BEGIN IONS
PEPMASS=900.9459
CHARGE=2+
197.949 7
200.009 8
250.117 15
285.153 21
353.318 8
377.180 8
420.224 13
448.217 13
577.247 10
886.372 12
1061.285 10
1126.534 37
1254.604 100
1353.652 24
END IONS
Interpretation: AVNYVGAGTVEFIMDSK
How sure: 90%
Competing matches: nothing close
Modified residues: none
Monoisotopic mass: 1799.8764 Da
Mass error: +0.5 ppm
Protein's organism: Homo sapiens
Measured neutral mass: 1799.877 Da
Order taken from the database: A1-N3, G6-A7, G8-K17
Peak labels: b3 at 285.153, VNY internal at 377.180, b4 at 448.217, y10 at 1126.534, y12 at 1254.604, y13 at 1353.652

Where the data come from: Organism: Homo sapiens. Experimental condition: strain: HCT116; material: cells; treatment: doxorubicin and biotin; dose: doxorubicin 1 µM; biotin 50 µM; time: 24 h; medium: McCoy's 5A with dialyzed FBS; extract: streptavidin enrichment of biotinylated proteins. The proteins were cleaved with trypsin. The peptides were measured on Q Exactive. Fragment peaks have been charge-reduced to 1+ wherever their charge could be determined.